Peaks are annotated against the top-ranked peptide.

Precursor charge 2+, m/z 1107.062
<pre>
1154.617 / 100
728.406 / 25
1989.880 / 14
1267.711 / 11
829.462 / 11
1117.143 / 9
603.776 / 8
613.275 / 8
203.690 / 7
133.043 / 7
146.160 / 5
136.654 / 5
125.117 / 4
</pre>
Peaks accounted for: {"728.41": "y6+", "829.46": "y7+", "1154.62": "y10+", "1267.71": "y11+", "613.28": "b5-H2O+", "133.04": "imm. C(cam)"}
Best match: ELC[Carbamidomethyl]VESDILPLDTPAYHLK (confidence 60%)
Measured neutral mass: 2212.109 Da

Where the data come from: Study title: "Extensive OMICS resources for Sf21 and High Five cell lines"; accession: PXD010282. The study's record names Spodoptera frugiperda and Trichoplusia ni. The sample: strain: High Five; material: cells; extract: tryptic peptides, high pH reversed-phase prefractionated; method: MaxQuant Andromeda peak list, HCD FTMS. enzyme=trypsin. Peaks come from MaxQuant's processed lists, in which most multiply charged fragments are given as 1+.